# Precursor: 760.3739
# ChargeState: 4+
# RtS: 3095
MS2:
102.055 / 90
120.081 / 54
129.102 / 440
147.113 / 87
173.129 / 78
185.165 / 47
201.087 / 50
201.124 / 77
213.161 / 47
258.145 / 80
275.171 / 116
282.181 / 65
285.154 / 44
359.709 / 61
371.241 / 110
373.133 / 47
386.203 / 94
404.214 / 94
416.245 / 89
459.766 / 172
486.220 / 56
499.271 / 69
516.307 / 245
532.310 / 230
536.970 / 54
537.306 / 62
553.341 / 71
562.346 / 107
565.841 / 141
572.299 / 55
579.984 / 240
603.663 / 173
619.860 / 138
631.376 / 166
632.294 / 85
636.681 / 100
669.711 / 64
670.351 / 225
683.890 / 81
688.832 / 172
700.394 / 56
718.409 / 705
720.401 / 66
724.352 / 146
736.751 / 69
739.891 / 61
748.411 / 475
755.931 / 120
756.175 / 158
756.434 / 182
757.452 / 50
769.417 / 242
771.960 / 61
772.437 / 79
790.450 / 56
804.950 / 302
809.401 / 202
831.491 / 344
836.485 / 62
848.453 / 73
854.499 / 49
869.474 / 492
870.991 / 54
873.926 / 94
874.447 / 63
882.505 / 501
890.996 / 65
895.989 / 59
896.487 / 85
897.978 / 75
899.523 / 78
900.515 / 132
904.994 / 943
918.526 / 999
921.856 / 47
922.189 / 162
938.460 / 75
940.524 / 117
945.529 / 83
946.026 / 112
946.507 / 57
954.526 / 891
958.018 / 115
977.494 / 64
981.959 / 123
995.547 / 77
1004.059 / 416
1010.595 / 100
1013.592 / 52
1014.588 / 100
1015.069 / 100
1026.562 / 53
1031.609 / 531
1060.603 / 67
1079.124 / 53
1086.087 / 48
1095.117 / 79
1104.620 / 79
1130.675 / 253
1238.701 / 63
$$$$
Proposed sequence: AWKMFLAEVSEEGLALMDDQTAREAAR
Estimated confidence: very likely
Mods: none
Formula: C131H208N36O43S2
Monoisotopic mass: 3037.4637 Da
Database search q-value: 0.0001
From protein: Uncharacterized protein (Amuc_1129, B2UR70)
Protein positions: 201-227
Neutral mass: 3037.466 Da
Annotation:
809.401	y15++
688.832	y12++
724.352	y13++
981.959	y18++
873.926	y16++
102.055	immonium E
632.294	y11++
938.460	y17++
848.453	b7
977.494	b8
120.081	immonium F
Probable co-eluting peptide: ITRPSDVLKLDQEIEAVVLSISVKEQK [z=4] - y1 147.113, y2 275.171, b3 371.241, y3 404.214, y4 532.310, y5 631.376, b6 670.351, y6 718.409, b7 769.417, y7 831.491, b8 882.505, y8 918.526, b9 1010.595, y9 1031.609, y10 1130.675

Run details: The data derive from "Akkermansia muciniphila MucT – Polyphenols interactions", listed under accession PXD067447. Sample organism: Akkermansia muciniphila ATCC BAA-835. The sample was digested using trypsin. Instrument used: Orbitrap Exploris 480. Fragmentation used: HCD.